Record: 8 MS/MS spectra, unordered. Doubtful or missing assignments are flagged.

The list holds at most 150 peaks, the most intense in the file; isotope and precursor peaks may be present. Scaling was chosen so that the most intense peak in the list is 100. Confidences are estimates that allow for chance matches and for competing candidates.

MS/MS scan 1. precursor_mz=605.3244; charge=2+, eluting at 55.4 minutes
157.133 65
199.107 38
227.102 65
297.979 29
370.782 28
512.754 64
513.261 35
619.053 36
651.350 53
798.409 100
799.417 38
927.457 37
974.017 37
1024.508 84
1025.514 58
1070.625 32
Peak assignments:
* 651.350 = y5
* 798.409 = y6
* 927.457 = y7
* 1024.508 = y8
* 512.754 = y8++
* 157.133 = a2
* 199.107 = internal PE-CO
* 227.102 = internal PE
* 799.417 = y6 isotope
* 1025.514 = y8 isotope
Likeliest peptide: AIPEFFDLTR as its M+1 isotope 0.85
PTMs: none
Observed mass: 1208.634 Da (M+1 peak)

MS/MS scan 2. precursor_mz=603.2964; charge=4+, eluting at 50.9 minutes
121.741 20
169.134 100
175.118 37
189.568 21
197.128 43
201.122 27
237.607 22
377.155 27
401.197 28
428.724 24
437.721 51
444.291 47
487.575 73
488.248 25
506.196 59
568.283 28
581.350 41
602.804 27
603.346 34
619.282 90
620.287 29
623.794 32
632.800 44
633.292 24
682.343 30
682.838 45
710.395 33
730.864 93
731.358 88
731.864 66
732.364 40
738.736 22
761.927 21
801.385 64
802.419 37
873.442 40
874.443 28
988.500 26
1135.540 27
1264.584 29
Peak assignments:
* 175.118 = y1
* 444.291 = y4
* 581.350 = y5
* 710.395 = y6
* 873.442 = y7
* 988.500 = y8
* 1135.540 = y9
* 568.283 = y9++
* 1264.584 = y10
* 632.800 = y10++
* 682.343 = y11++
* 730.864 = y12++
* 487.575 = y12+++
* 377.155 = b3
* 506.196 = b4
* 619.282 = b5
* 428.724 = y7-NH3++
* 623.794 = y10-H2O++
* 801.385 = b7-H2O
* 401.197 = b7-H2O++
* 169.134 = internal PV-CO
* 197.128 = internal PV
* 201.122 = internal LS
* 620.287 = b5 isotope
* 874.443 = y7 isotope
Likeliest peptide: (pyro)-EHQELLSMPVEFDYEHGLVR 0.30
Observed mass: 2409.156 Da

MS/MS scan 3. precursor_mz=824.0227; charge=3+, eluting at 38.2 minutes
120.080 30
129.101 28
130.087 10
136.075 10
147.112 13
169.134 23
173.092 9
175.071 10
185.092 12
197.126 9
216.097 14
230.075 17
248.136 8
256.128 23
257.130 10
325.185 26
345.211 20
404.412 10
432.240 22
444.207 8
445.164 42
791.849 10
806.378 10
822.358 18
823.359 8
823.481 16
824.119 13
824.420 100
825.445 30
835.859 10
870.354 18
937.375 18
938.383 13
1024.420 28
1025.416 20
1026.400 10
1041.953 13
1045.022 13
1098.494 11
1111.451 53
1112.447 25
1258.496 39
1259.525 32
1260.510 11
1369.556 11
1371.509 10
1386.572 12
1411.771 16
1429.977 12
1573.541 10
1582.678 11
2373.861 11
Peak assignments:
* 147.112 = y1
* 345.211 = y3
* 432.240 = y4
* 822.358 = y7
* 937.375 = y8
* 1024.420 = y9
* 1111.451 = y10
* 1258.496 = y11
* 1386.572 = y12
* 1582.678 = y14
* 791.849 = y14++
* 230.075 = b2
* 445.164 = b4
* 129.101 = y1-H2O
* 130.087 = y1-NH3
* 1369.556 = y12-NH3
* 870.354 = b9-H2O
* 169.134 = internal PV-CO
* 173.092 = internal TA
* 175.071 = internal SS
* 185.092 = internal PS
* 197.126 = internal PV
* 216.097 = internal NT
* 256.128 = internal ASP
* 325.185 = internal PVQ
* 444.207 = internal PSTAS
* 120.080 = imm(F)
* 257.130 = internal ASP isotope
* 823.359 = y7 isotope
* 938.383 = y8 isotope
* 1025.416 = y9 isotope
* 1112.447 = y10 isotope
Likeliest peptide: NDNTPSTASPVQFSSDGW(diox)DSPTK 0.85
PTMs: dioxidation on W18
Source protein: Guanyl-specific ribonuclease pgl-3 (pgl-3, G5EBV6)
Position in protein: 526-548
Observed mass: 2469.046 Da

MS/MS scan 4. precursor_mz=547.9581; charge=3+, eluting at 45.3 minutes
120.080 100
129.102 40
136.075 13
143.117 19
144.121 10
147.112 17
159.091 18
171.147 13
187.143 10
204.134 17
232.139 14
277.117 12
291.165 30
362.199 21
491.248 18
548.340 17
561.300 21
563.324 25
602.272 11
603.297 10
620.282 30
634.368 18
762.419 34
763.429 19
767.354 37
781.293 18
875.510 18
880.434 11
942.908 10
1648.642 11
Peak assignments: none made
Likeliest peptide: unidentified
Observed mass: 1640.852 Da

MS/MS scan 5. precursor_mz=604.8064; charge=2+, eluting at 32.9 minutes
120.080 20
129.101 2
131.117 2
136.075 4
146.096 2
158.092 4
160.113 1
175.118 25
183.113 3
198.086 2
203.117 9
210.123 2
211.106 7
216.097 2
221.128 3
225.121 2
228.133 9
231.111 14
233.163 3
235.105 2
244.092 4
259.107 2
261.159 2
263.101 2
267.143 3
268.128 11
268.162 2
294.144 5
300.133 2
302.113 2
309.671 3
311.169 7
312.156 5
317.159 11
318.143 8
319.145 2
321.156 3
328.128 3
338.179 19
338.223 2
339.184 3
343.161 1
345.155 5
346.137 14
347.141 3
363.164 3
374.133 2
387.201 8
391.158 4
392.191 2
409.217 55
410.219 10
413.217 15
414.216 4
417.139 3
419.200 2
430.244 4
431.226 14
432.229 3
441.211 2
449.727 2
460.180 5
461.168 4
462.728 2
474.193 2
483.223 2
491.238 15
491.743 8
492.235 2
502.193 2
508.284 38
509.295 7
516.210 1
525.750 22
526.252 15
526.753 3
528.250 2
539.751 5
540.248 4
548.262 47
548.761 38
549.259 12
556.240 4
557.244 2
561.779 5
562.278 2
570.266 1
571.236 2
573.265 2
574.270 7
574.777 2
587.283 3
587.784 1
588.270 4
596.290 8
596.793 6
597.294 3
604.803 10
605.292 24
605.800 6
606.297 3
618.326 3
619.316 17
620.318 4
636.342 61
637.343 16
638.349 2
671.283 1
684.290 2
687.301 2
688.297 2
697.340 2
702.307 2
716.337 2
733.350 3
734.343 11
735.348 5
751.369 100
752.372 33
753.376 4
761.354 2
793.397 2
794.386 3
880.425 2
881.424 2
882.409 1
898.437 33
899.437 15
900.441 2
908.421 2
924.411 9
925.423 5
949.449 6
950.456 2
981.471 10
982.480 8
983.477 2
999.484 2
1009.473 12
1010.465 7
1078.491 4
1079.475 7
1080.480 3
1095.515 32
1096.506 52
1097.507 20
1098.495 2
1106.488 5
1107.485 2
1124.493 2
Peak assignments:
* 175.118 = y1
* 338.179 = y2
* 409.217 = y3
* 508.284 = y4
* 636.342 = y5
* 751.369 = y6
* 898.437 = y7
* 449.727 = y7++
* 981.471 = y8
* 491.238 = y8++
* 1095.515 = y9
* 548.262 = y9++
* 228.133 = b2
* 311.169 = b3
* 573.265 = b5
* 158.092 = y1-NH3
* 321.156 = y2-NH3
* 392.191 = y3-NH3
* 619.316 = y5-NH3
* 734.343 = y6-NH3
* 880.425 = y7-H2O
* 1078.491 = y9-NH3
* 539.751 = y9-NH3++
* 210.123 = b2-H2O
* 211.106 = b2-NH3
* 294.144 = b3-NH3
* 441.211 = b4-NH3
* 556.240 = b5-NH3
* 684.290 = b6-NH3
* 596.290 = p-NH3++
* 604.803 = p++
* 198.086 = internal NT(-h2o)
* 203.117 = internal T(-h2o)F-CO
* 216.097 = internal DQ-CO
* 231.111 = internal T(-h2o)F
* 235.105 = internal AY
* 244.092 = internal DQ
* 263.101 = internal FD
* 328.128 = internal T(-h2o)FD-H2O
* 343.161 = internal DQV
* 345.155 = internal NT(-h2o)F
* 346.137 = internal T(-h2o)FD
* 391.158 = internal FDQ
* 460.180 = internal NT(-h2o)FD
* 474.193 = internal T(-h2o)FDQ
* 120.080 = imm(F)
* 136.075 = imm(Y)
* 339.184 = y2 isotope
* 347.141 = internal T(-h2o)FD isotope
* 410.219 = y3 isotope
* 491.743 = y8++ isotope
* 540.248 = y9-NH3++ isotope
* 548.761 = y9++ isotope
* 549.259 = y9++ 2nd isotope
* 557.244 = b5-NH3 isotope
* 596.793 = p-NH3++ isotope
* 597.294 = p-NH3++ 2nd isotope
* 620.318 = y5-NH3 isotope
* 637.343 = y5 isotope
* 638.349 = y5 2nd isotope
* 735.348 = y6-NH3 isotope
* 752.372 = y6 isotope
* 753.376 = y6 2nd isotope
* 899.437 = y7 isotope
* 900.441 = y7 2nd isotope
* 982.480 = y8 isotope
* 983.477 = y8 2nd isotope
Likeliest peptide: INT(-h2o)FDQVAYR 0.90
PTMs: dehydration on T3
Source protein: Vitellogenin-6 (vit-6, P18948)
Position in protein: 1349-1358
Observed mass: 1207.598 Da

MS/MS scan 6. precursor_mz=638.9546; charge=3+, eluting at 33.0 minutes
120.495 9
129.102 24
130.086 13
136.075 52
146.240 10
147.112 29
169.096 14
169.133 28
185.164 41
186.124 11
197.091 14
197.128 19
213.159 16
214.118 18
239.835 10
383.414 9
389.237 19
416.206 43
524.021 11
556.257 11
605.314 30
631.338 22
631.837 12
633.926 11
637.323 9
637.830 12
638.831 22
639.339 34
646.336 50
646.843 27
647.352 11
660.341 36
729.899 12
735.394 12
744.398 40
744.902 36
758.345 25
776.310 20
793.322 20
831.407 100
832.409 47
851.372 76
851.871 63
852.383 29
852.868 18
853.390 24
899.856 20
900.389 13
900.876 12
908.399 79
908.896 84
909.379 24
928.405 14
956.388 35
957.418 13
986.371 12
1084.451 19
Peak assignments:
* 147.112 = y1
* 389.237 = y3
* 605.314 = y5
* 831.407 = y7
* 416.206 = y7++
* 758.345 = y12++
* 851.372 = y14++
* 908.399 = y15++
* 214.118 = b2
* 793.322 = b7
* 956.388 = b8
* 1084.451 = b9
* 129.102 = y1-H2O
* 130.086 = y1-NH3
* 197.091 = b2-NH3
* 776.310 = b7-NH3
* 186.124 = a2
* 928.405 = a8
* 556.257 = internal PESEI
* 136.075 = imm(Y)
* 832.409 = y7 isotope
* 851.871 = y14++ isotope
* 908.896 = y15++ isotope
Likeliest peptide: VNGEEIEYQPESEIEK and a sodium ion in place of a proton (+21.982 Da), position not fixed by the fragments 0.90
Source protein: Vitellogenin-6 (vit-6, P18948)
Position in protein: 1419-1434
Observed mass: 1913.842 Da

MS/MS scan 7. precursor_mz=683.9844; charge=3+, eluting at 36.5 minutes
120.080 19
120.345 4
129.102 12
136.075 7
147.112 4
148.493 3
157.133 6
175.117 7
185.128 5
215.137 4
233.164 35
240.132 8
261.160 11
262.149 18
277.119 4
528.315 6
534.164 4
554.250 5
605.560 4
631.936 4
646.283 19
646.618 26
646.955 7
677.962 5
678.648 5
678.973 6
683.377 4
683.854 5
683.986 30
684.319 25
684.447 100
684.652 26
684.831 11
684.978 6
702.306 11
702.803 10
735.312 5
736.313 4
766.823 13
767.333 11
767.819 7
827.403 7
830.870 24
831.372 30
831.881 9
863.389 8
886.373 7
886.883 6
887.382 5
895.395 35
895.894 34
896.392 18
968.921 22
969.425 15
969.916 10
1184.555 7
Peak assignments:
* 175.117 = y1
* 262.149 = y2
* 735.312 = y6
* 863.389 = y7
* 702.306 = y11++
* 766.823 = y12++
* 830.870 = y13++
* 554.250 = y13+++
* 895.395 = y14++
* 968.921 = y15++
* 646.283 = y15+++
* 261.160 = b2
* 886.373 = b14-NH3++
* 233.164 = a2
* 277.119 = internal FE
* 120.080 = imm(F)
* 646.618 = y15+++ isotope
* 646.955 = y15+++ 2nd isotope
* 702.803 = y11++ isotope
* 736.313 = y6 isotope
* 831.372 = y13++ isotope
* 895.894 = y14++ isotope
* 896.392 = y14++ 2nd isotope
* 969.425 = y15++ isotope
Likeliest peptide: IFEKEFELEQENTESR, carrying a sodium ion in place of a proton (+21.982 Da) at an undetermined site 0.90
Observed mass: 2048.931 Da

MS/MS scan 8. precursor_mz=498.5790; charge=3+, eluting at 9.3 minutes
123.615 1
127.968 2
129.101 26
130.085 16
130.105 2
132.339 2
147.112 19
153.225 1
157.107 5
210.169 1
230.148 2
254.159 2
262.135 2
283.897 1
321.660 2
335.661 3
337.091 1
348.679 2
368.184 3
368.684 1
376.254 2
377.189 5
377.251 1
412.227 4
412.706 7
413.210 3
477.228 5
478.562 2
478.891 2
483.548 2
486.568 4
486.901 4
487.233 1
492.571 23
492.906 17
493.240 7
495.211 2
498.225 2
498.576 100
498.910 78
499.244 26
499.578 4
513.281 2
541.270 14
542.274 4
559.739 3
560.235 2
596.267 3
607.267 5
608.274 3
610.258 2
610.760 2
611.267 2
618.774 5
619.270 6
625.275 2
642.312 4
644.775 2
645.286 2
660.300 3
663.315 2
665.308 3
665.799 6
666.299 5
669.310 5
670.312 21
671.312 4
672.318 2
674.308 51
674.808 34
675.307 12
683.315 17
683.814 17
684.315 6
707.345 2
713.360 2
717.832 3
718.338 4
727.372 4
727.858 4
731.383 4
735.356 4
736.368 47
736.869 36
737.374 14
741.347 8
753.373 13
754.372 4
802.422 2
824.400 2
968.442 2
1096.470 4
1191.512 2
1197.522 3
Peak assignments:
* 147.112 = y1
* 376.254 = y3
* 753.373 = y6
* 377.189 = y6++
* 824.400 = y7
* 412.706 = y7++
* 477.228 = y8++
* 669.310 = y12++
* 254.159 = b2
* 412.227 = b4
* 541.270 = b5
* 670.312 = b6
* 335.661 = b6++
* 741.347 = b7
* 495.211 = b9++
* 559.739 = b10++
* 610.258 = b11++
* 674.308 = b12++
* 129.101 = y1-H2O
* 130.085 = y1-NH3
* 735.356 = y6-H2O
* 368.184 = y6-H2O++
* 660.300 = y12-H2O++
* 262.135 = b5-H2O++
* 665.308 = b12-H2O++
* 665.799 = b12-NH3++
* 642.312 = a6
* 492.571 = p-H2O+++
* 498.576 = p+++
* 230.148 = internal TK
* 607.267 = internal PE(na)ETK
* 130.105 = y1-H2O isotope
* 368.684 = y6-H2O++ isotope
* 413.210 = y7++ isotope
* 492.906 = p-H2O+++ isotope
* 493.240 = p-H2O+++ 2nd isotope
* 498.910 = p+++ isotope
* 499.244 = p+++ 2nd isotope
* 499.578 = p+++ 3rd isotope
* 542.274 = b5 isotope
* 608.274 = internal PE(na)ETK isotope
* 610.760 = b11++ isotope
* 611.267 = b11++ 2nd isotope
* 666.299 = b12-NH3++ isotope
* 671.312 = b6 isotope
* 672.318 = b6 2nd isotope
* 674.808 = b12++ isotope
* 675.307 = b12++ 2nd isotope
* 754.372 = y6 isotope
Likeliest peptide: RPASEEAPEETKK plus a sodium ion in place of a proton (+21.982 Da), site not determined 0.90
Source protein: Tetratricopeptide SHNi-TPR domain-containing protein (nasp-2, O17687)
Position in protein: 541-553
Observed mass: 1492.715 Da

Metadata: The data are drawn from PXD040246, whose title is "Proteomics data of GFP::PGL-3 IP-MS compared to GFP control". Sample species: Caenorhabditis elegans. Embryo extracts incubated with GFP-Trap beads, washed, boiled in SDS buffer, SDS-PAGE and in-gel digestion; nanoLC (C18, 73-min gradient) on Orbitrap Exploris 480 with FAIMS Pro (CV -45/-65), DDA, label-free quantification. Conditions of this sample: material: embryos; treatment: heat stress (26 °C); extract: GFP-Trap immunoprecipitation. Proteins were digested with trypsin. Fragmentation was carried out by HCD, with Orbitrap Exploris 480 as the instrument.